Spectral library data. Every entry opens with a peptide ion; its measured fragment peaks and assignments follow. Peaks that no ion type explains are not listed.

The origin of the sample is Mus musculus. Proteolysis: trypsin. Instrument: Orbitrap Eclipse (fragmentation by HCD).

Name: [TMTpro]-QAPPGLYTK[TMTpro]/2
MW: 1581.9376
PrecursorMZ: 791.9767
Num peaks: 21
136.075 11 immonium Y
252.134 4 int. PPG
268.165 8 int. PGL
305.214 36 tag ion
365.218 7 int. PPGL
405.278 27 a1
433.272 100 b1
451.319 52 y1
476.315 16 a2
504.310 57 b2
528.281 6 int. PPGLY
534.358 4 y2-H2O
540.324 8 y7²⁺
552.367 19 y2
601.362 5 b3
715.430 18 y3
755.436 4 b5
828.509 3 y4
885.536 7 y5
982.588 13 y6
1079.639 20 y7
Reliability: secure

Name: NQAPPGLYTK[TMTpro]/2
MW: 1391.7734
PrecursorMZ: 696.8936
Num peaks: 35
136.076 4 immonium Y
141.102 7 int. AP-CO
155.081 16 int. PG
167.118 2 int. PP-CO
169.097 4 int. AP
195.113 4 int. PP
215.114 2 a2
225.098 2 b2-H2O
226.082 34 b2-NH3
243.109 47 b2
252.134 9 int. PPG
268.166 17 int. PGL
296.135 4 b3-H2O
297.119 11 b3-NH3
305.214 10 tag ion
314.146 25 b3
365.218 13 int. PPGL
394.172 2 b4-NH3
431.229 4 int. PGLY
451.320 32 y1
482.793 4 y6-H2O²⁺
491.798 27 y6²⁺
528.282 8 int. PPGLY
531.319 5 y7-H2O²⁺
534.357 3 y2-H2O
540.324 100 y7²⁺
552.367 56 y2
629.329 3 int. PPGLYT
715.431 49 y3
828.515 10 y4
885.536 27 y5
964.579 3 y6-H2O
982.588 44 y6
1079.641 32 y7
1150.677 2 y8
Reliability: secure

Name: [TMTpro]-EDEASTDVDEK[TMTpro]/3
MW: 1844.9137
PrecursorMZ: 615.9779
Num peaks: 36
141.065 2 int. AS-H2O
159.076 2 int. AS
171.076 15 int. ST-H2O
187.107 14 int. DV-CO
189.086 4 int. ST
199.071 3 int. TD-H2O
215.102 7 int. DV
217.081 11 int. TD
245.076 8 int. DE
281.679 3 y2-H2O²⁺
286.103 12 int. STD-H2O
304.114 3 int. STD
305.214 18 tag ion
330.129 2 int. DVD
406.261 3 a1
434.256 20 b1
451.319 54 y1
549.283 49 b2
562.351 10 y2-H2O
580.362 29 y2
650.331 11 a3
660.314 3 b3-H2O
677.380 5 y3-H2O
678.326 100 b3
695.389 48 y3
721.368 10 a4
731.353 3 b4-H2O
749.363 50 b4
776.447 2 y4-H2O
794.456 10 y4
808.398 3 a5
818.385 19 b5-H2O
836.395 12 b5
909.481 2 y5
919.433 3 b6-H2O
1052.469 27 b7
Reliability: secure